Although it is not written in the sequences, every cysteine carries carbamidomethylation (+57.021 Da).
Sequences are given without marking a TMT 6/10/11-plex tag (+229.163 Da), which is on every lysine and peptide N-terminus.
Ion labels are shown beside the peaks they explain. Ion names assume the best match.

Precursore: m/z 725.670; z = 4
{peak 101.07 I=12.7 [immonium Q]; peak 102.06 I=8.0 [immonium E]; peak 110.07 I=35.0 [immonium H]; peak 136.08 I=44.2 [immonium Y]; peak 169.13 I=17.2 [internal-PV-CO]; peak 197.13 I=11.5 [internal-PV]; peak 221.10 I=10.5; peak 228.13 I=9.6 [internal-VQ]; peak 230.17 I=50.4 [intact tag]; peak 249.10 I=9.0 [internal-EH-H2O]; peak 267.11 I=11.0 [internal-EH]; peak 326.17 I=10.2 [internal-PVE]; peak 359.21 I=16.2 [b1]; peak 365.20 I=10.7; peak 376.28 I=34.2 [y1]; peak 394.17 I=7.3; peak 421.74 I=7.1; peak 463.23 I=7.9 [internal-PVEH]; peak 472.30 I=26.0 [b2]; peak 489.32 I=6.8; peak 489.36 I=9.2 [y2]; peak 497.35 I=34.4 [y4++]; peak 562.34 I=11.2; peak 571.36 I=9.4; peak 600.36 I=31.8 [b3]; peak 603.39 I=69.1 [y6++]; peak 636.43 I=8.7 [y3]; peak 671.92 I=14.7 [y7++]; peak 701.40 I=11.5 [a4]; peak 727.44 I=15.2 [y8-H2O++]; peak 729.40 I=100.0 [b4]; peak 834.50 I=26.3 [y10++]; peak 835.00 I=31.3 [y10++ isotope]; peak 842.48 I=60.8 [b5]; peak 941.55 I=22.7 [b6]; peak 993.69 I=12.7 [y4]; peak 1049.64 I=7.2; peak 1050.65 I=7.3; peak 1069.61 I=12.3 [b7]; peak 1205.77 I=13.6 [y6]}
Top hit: ELQELVQYPVEHPDKFLK (confidence 0.99)
Molecular formula: C127[13C]12H218N27[15N]3O36; Calculated monoisotopic mass: 2898.6464 Da; Cleavages seen: 14 of 17; Protein: Transitional endoplasmic reticulum ATPase (Vcp, Q01853); Location: 488-505; Protein's organism: Mus musculus; Precursor neutral mass: 2898.651 Da; Order taken from the database: P9-E11, P13-D14

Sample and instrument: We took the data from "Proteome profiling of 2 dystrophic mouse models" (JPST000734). Taxonomy: Mus musculus. Proteins were subjected to digestion with trypsin. Data were collected with HCD fragmentation on Q Exactive.